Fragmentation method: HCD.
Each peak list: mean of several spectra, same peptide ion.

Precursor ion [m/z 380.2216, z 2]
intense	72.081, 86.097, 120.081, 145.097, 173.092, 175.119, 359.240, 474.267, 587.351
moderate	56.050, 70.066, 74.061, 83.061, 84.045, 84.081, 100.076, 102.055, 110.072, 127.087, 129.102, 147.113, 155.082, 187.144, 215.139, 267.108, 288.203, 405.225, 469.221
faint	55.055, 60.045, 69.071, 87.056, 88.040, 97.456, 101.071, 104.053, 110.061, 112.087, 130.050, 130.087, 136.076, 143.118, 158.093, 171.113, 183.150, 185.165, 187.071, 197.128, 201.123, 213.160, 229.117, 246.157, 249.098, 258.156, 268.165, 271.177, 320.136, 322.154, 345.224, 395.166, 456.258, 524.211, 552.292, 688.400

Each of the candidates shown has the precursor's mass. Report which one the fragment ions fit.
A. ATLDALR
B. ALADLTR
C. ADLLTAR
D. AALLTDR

Candidate A: ATLDALR. How many b and y ions match? 7 for A, 2 for B, 4 for C and 2 for D.

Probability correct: 99%
Annotation:
74.061	T immonium
86.097	L/I immonium
88.040	D immonium
112.087	R-NH3 immonium
145.097	a2
155.082	b2-H2O
158.093	y1-NH3
173.092	b2
175.119	y1
187.071	internal DA
187.144	internal TL-CO
197.128	internal TL-H2O
201.123	internal LD-CO
215.139	internal TL
229.117	internal LD
268.165	b3-H2O
271.177	y2-NH3
288.203	y2
359.240	y3
456.258	y4-H2O
474.267	y4
587.351	y5
688.400	y6